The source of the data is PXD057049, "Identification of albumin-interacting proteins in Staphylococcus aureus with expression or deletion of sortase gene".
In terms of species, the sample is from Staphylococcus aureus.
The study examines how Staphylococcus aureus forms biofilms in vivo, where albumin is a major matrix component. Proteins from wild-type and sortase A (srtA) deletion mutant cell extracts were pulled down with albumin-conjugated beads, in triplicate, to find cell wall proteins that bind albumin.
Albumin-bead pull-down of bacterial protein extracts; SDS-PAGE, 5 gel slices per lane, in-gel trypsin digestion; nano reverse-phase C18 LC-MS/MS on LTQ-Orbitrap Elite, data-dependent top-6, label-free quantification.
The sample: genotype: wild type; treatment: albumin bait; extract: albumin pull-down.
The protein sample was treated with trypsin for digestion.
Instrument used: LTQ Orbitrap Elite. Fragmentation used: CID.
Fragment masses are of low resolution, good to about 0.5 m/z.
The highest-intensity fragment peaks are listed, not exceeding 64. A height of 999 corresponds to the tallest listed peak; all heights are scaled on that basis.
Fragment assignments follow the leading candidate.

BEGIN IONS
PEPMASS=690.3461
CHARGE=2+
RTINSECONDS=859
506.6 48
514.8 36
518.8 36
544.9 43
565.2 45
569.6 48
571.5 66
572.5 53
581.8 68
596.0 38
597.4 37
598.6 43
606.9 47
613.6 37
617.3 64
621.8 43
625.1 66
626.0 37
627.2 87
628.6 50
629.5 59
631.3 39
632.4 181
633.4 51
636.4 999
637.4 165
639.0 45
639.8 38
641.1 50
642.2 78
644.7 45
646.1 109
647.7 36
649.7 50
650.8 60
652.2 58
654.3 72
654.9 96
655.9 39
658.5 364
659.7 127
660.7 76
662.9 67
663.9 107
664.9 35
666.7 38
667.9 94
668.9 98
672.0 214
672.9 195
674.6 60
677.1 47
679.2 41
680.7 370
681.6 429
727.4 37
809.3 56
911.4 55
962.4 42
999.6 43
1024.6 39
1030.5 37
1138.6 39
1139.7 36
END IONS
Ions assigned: 809.3 (y7), 1024.6 (y9), 1138.6 (y10), 999.6 (b9), 681.6 (p-H2O++)
Top hit: LQNSKEDALM[Oxidation]SK
Probability correct: 99%
Other contenders: none found
Modifications: oxidation on M10; Molecular formula: C56H98N16O22S; Mass error: +1.0 ppm; Backbone bonds with an ion: 4 of 11; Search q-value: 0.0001